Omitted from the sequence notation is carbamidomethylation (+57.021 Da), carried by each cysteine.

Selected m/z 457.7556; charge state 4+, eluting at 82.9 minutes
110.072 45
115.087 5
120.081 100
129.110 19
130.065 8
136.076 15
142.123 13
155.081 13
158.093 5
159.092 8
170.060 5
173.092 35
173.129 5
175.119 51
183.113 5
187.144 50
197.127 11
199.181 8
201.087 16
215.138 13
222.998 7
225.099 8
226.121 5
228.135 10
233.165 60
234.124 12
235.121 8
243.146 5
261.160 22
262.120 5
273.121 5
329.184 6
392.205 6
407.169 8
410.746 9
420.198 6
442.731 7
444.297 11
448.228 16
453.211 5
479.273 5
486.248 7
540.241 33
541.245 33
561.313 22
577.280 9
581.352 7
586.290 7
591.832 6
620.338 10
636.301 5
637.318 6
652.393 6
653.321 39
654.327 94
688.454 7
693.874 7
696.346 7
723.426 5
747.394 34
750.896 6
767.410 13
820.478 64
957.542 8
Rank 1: ITLNFGPQHPAAHGVLR - 0.99
Molecular formula: C83H130N26O21
Calculated monoisotopic mass: 1826.9904 Da
Matched intensity: 40%
Bond coverage: 12 of 16
From protein: NADH dehydrogenase [ubiquinone] iron-sulfur protein 2, mitochondrial (NDUFS2, O75306)
Location: 80-96
Species: Homo sapiens
Observed mass: 1826.993 Da
Cleavage: one end was not made by the enzyme
Order not shown by the fragments: I1-T2, P7-Q8, G14-L16
Ions assigned:
110.072 45 immonium H
115.087 5 unassigned
120.081 100 immonium F
129.110 19 unassigned
130.065 8 unassigned
136.076 15 unassigned
142.123 13 unassigned
155.081 13 unassigned
158.093 5 y1-NH3
159.092 8 unassigned
170.060 5 unassigned
173.092 35 unassigned
173.129 5 unassigned
175.119 51 y1
183.113 5 unassigned
187.144 50 a2
197.127 11 b2-H2O
199.181 8 unassigned
201.087 16 unassigned
215.138 13 b2
222.998 7 unassigned
225.099 8 unassigned
226.121 5 unassigned
228.135 10 unassigned
233.165 60 unassigned
234.124 12 unassigned
235.121 8 unassigned
243.146 5 unassigned
261.160 22 unassigned
262.120 5 unassigned
273.121 5 unassigned
329.184 6 TLN internal
392.205 6 unassigned
407.169 8 unassigned
410.746 9 y8 2+
420.198 6 GPQH internal
442.731 7 unassigned
444.297 11 y4
448.228 16 unassigned
453.211 5 unassigned
479.273 5 y9 2+
486.248 7 unassigned
540.241 33 unassigned
541.245 33 unassigned
561.313 22 unassigned
577.280 9 unassigned
581.352 7 y5
586.290 7 unassigned
591.832 6 y11 2+
620.338 10 y12 2+
636.301 5 unassigned
637.318 6 unassigned
652.393 6 y6
653.321 39 unassigned
654.327 94 unassigned
688.454 7 unassigned
693.874 7 y13 2+
696.346 7 unassigned
723.426 5 y7
747.394 34 unassigned
750.896 6 y14 2+
767.410 13 unassigned
820.478 64 y8
957.542 8 y9

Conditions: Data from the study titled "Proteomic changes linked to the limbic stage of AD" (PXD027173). Biological source: Homo sapiens. Cryostat sections lysed in SDS/DTT, alkylated, ethanol precipitated; lysines chemically acetylated with NAS-d3 for global/acetylome, or Fe(III)-IMAC phosphopeptide enrichment; tryptic digestion; nanoLC C18 on Q Exactive HF-X, top20 or top15 DDA. Conditions of this sample: material: brain tissue, entorhinal cortex; clinical group: Alzheimer's disease (Braak stage III-IV); extract: NAS-d3 chemical acetylation, unenriched peptides (global proteome and acetylome). Cleaved with trypsin. Fragmentation by HCD.